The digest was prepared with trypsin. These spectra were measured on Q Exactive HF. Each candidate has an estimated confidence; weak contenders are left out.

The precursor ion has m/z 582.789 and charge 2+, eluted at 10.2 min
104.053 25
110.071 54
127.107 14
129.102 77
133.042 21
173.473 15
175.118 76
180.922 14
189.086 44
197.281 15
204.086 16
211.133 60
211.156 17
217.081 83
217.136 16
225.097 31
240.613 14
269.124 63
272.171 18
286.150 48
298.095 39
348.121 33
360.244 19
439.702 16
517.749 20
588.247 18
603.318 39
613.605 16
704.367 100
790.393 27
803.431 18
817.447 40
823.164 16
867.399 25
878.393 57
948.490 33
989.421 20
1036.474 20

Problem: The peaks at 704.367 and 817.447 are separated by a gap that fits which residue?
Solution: Observed difference: 113.080. Matching residue: leucine or isoleucine (L/I). Residue mass: 113.084.

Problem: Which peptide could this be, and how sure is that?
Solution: SEMITGENKR
Estimated confidence: confident
Next best: none close

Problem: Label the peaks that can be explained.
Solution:
175.118 y_1
603.318 y_5
704.367 y_6
817.447 y_7
948.490 y_8
217.081 b_2
348.121 b_3
189.086 a_2
104.053 Imm-M